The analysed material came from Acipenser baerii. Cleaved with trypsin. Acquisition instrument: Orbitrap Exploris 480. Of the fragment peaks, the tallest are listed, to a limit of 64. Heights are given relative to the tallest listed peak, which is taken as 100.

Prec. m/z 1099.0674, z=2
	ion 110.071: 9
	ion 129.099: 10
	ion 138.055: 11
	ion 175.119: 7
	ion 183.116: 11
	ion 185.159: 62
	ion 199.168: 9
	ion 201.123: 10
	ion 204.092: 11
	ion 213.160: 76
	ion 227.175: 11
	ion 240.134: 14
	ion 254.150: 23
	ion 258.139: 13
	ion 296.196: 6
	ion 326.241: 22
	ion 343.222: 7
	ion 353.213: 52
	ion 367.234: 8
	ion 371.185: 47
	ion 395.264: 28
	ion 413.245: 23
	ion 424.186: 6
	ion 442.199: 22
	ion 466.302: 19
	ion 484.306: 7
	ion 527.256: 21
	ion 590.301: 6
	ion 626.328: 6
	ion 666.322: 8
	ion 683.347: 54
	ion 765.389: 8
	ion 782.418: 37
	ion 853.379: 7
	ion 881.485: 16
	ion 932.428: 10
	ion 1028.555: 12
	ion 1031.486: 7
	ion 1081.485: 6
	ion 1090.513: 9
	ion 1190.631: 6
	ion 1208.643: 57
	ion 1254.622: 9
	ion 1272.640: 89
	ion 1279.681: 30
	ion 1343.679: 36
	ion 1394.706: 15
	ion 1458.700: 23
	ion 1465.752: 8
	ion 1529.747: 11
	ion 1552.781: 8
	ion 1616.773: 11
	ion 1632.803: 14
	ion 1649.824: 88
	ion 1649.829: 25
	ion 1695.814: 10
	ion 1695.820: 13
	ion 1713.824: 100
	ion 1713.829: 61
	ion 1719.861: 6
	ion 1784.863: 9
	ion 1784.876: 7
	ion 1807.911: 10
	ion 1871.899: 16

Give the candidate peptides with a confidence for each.
VIISAPSADAPM[+15.9949]FVVGVNHEK (0.99)

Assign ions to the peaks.
110.071 = imm(H), 201.123 = internal IS, 213.160 = b2, 227.175 = internal II, 326.241 = b3, 395.264 = b4-H2O, 466.302 = b5-H2O, 527.256 = y4, 590.301 = internal PM[+15.9949]FVV, 626.328 = y5, 666.322 = y6-NH3, 683.347 = y6, 782.418 = y7, 881.485 = y8, 1028.555 = y9, 1208.643 = y11-CH4SO, 1254.622 = y11-H2O, 1272.640 = y11, 1279.681 = y12-CH4SO, 1343.679 = y12, 1394.706 = y13-CH4SO, 1458.700 = y13, 1465.752 = y14-CH4SO, 1529.747 = y14, 1552.781 = y15-CH4SO, 1616.773 = y15, 1649.829 = y16-CH4SO, 1695.814 = y16-H2O, 1713.829 = y16, 1784.863 = y17, 1871.899 = y18